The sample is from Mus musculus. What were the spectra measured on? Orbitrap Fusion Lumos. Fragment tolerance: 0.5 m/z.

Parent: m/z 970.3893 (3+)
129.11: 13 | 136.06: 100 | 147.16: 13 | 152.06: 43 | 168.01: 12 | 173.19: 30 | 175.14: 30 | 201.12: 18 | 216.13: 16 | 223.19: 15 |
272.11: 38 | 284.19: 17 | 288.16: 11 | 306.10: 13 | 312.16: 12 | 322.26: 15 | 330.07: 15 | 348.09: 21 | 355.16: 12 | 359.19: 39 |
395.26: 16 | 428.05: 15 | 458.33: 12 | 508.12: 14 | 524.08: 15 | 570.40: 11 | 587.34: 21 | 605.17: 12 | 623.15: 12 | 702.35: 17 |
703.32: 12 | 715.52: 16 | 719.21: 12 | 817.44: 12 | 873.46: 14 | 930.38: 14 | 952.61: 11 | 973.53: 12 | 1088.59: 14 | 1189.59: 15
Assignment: no reliable match